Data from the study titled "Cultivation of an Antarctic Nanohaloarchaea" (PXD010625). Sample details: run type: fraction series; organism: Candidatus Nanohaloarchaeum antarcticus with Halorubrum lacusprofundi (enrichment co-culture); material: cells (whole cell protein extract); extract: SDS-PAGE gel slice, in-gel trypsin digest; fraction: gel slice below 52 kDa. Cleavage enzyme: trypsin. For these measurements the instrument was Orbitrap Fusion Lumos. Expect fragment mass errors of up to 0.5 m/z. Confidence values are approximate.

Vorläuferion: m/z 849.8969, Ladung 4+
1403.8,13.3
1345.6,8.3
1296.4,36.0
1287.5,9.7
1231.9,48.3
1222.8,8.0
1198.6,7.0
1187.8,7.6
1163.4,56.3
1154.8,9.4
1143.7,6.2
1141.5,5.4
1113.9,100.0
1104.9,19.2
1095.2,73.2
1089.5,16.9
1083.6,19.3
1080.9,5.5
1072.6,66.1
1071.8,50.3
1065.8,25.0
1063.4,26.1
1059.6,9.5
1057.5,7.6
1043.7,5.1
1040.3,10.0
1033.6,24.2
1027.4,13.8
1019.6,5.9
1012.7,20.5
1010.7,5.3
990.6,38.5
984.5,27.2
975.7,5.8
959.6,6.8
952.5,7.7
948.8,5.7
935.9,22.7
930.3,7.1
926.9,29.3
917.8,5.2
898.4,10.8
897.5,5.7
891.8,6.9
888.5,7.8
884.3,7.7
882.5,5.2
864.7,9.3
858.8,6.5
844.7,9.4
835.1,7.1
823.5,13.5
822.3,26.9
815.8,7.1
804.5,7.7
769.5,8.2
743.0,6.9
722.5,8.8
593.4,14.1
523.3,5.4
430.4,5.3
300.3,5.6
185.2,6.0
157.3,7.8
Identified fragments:
m/z 430.4: y4
m/z 593.4: y5
m/z 722.5: y6
m/z 823.5: y7
m/z 952.5: y8
m/z 1083.6: y9
m/z 1198.6: y10
m/z 926.9: y16 2+
m/z 1012.7: y18 2+
m/z 1063.4: y19 2+
m/z 1113.9: y20 2+
m/z 1163.4: y21 2+
m/z 1231.9: y22 2+
m/z 1296.4: y23 2+
m/z 864.7: y23 3+
m/z 1345.6: y24 2+
m/z 897.5: y24 3+
m/z 990.6: y26 3+
m/z 1033.6: y27 3+
m/z 1071.8: y28 3+
m/z 1095.2: y29 3+
m/z 185.2: b2
m/z 300.3: b3
m/z 1072.6: b9
m/z 1143.7: a10
m/z 935.9: y25 3+ or b25 3+
m/z 1287.5: y23-H2O 2+ or b23 2+
Matches:
  LADEYDVEHVTTGDALRANKDMETEYGTPR | 0.99
Modifications: none
Elemental formula: C143H222N40O54S
Precursor mass error: +0.3 ppm
Intensity explained: 67%
Bond coverage: 19 of 29
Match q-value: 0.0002
Neutral mass: 3395.558 Da